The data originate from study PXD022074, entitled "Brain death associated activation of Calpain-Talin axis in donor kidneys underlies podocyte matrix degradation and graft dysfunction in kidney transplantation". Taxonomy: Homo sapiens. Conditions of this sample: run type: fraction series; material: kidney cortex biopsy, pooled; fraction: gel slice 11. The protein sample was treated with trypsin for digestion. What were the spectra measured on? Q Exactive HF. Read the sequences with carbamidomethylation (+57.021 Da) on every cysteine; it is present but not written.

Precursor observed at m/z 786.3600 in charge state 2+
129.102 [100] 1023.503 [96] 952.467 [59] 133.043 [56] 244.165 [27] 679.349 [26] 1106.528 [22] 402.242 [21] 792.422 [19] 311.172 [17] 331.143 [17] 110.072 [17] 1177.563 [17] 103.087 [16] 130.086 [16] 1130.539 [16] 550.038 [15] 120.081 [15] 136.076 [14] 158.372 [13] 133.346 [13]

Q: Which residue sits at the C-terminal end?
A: R = arginine.

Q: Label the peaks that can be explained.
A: 402.242 (y3); 679.349 (y5); 792.422 (y6); 952.467 (y7); 1023.503 (y8); 331.143 (b3); 133.043 (imm(C(cam))); 136.076 (imm(Y))

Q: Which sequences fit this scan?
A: LGCAM[Oxidation]ACLNYNIR (99%)

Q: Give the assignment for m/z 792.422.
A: m/z 792.422, ion y6, the last 6 residues (LNYNIR), charge 1+.